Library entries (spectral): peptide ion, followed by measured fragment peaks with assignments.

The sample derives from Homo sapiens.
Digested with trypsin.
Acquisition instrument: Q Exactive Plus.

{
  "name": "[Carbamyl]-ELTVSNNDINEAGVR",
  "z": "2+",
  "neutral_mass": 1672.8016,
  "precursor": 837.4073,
  "peak_mz": [1188.558, 369.176, 152.056, 136.062, 173.055, 1101.526, 758.415, 286.139, 1287.626, 645.331, 1171.535, 468.246, 987.483, 402.245, 873.440, 330.059, 175.119, 331.208, 387.187, 312.049, 173.128, 1140.549, 308.160, 145.060, 531.288, 129.102, 197.129, 343.162, 215.139, 272.123, 249.090, 348.070, 258.144, 120.080, 185.092, 212.103, 214.055, 254.113, 283.138, 202.082, 150.055, 240.134, 296.197],
  "i": [100, 72, 41, 39, 35, 22, 21, 20, 20, 17, 16, 15, 14, 14, 14, 13, 12, 11, 11, 8, 7, 6, 6, 5, 5, 5, 5, 4, 4, 3, 3, 3, 3, 3, 3, 2, 2, 2, 2, 2, 2, 2, 2],
  "annotation": ["y11", "b3-H2O", "", "", "b1", "y10", "y7", "b2", "y12", "y6", "y11-NH3", "b4-H2O", "y9", "y4", "y8", "", "y1", "y3", "b3", "", "", "", "", "a1", "y5", "", "internal LT-H2O", "internal NDI", "internal LT", "", "", "", "a2", "", "", "", "", "", "", "internal SN", "", "", ""]
}
Confidence: 90%